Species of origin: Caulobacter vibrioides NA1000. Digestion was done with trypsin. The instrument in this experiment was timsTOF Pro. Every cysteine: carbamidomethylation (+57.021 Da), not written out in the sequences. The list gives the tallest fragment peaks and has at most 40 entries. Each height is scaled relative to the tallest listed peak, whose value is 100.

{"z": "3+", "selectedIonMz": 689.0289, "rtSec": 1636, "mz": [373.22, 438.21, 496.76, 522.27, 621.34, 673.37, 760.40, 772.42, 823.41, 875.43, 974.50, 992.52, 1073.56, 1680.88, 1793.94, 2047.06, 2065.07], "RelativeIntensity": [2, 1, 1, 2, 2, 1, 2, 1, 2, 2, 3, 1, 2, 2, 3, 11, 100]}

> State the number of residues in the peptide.
20 amino acid residues.

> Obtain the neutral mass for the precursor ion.
Multiplying (m/z − 1.00728) by 3 gives a neutral mass of 2064.065 Da.

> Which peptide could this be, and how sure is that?
#1 EAALHVSNVAVVDSN[Deamidated]GKPTR [0.95]

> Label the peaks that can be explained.
m/z 373.22: y3
m/z 673.37: y6
m/z 760.40: y7
m/z 875.43: y8
m/z 438.21: y8++
m/z 974.50: y9
m/z 1073.56: y10
m/z 772.42: y15++
m/z 1680.88: y16
m/z 1793.94: y17
m/z 522.27: b5
m/z 621.34: b6
m/z 992.52: b10
m/z 496.76: b10++
m/z 2065.07: parent

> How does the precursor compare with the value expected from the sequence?
The calculated m/z equals 689.0273; accordingly, the error equals +2.4 ppm.